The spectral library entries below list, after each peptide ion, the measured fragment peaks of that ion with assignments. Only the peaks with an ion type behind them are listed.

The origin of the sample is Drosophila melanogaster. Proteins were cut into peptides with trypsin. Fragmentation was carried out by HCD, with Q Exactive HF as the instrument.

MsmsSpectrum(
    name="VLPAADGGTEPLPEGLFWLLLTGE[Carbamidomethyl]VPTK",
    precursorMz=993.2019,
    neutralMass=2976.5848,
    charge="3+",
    m_z=[227.1026,230.1473,240.1334,248.1595,272.1739,284.1241,300.1690,306.1582,327.2020,334.1531,345.1407,345.2128,355.1612,397.2087,444.2097,444.2811,447.2406,544.2772,630.3437,687.3647,730.3534,754.4036,782.4066,788.4152,893.4371,901.4958,911.4475,1014.5876,1121.5798,1127.6637,1313.7379,1517.7808,1664.8651],
    RelativeIntensity=[0.07,0.03,0.06,0.13,0.06,0.20,0.03,0.03,0.04,0.08,0.04,1.00,0.16,0.04,0.03,0.18,0.03,0.04,0.17,0.28,0.07,0.03,0.03,0.20,0.03,0.14,0.08,0.15,0.12,0.04,0.08,0.04,0.09],
    annotation=["int. EP","y2-H2O","int. PAA","y2","int. WL-CO","int. PEG","int. WL","int. FW-CO","y3-H2O","int. FW","int. TGE[Carbamidomethyl]","y3","int. PAAD","int. LPEG","int. TGE[Carbamidomethyl]V","y4","int. LFW","int. PEGLF","y5","y6","int. PEGLFW","a9","b9","y7","b10-H2O","y8","b10","y9","b12","y10","y11","b16","b17"]
)
Probability correct: 90%

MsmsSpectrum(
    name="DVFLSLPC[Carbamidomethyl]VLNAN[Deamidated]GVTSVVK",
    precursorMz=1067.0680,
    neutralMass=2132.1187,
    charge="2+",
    m_z=[187.1074,201.1240,215.1024,258.0899,357.1581,362.1721,475.2547,533.3309,544.2726,562.2951,689.4229,729.8841,804.4429,875.4766,989.5331,1102.6068,1201.6700,1441.7224,1458.7635,1571.8334,1658.8759],
    RelativeIntensity=[0.08,0.03,0.19,0.06,0.05,0.37,0.13,0.05,0.33,0.06,0.30,0.14,0.18,0.08,0.26,0.17,0.04,0.07,1.00,0.05,0.06],
    annotation=["a2","int. LS","b2","int. PC[Carbamidomethyl]","int. PC[Carbamidomethyl]V","b3","b4","y5","b5-H2O","b5","y7","y14++","y8","y9","y10","y11","y12","y14-NH3","y14","y15","y16"]
)
Probability correct: 99%

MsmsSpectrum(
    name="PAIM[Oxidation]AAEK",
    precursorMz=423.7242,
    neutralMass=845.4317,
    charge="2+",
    m_z=[70.0660,84.0452,84.0816,86.0972,102.0556,129.1028,130.0867,141.1025,147.1131,169.0977,258.1459,276.1575,282.1821,347.1938,391.7267,403.2003,418.2314,500.2532,501.2682,565.2673,614.3554,678.3551,685.3884],
    RelativeIntensity=[1.00,0.10,0.28,0.53,0.02,0.42,0.28,0.38,0.62,0.31,0.03,0.02,0.04,0.04,0.09,0.02,0.07,0.02,0.07,0.06,0.15,0.03,0.07],
    annotation=["imm. P","imm. E-H2O","imm. K-NH3","imm. L/I","imm. E","y1-H2O","y1-NH3","a2","y1","b2","y2-H2O","y2","b3","y3","parent-CH4SO++","int. AIM[Oxidation]A","y4","b5","y5-CH4SO","y5","y6-CH4SO","y6","y7-CH4SO"]
)
Probability correct: 99%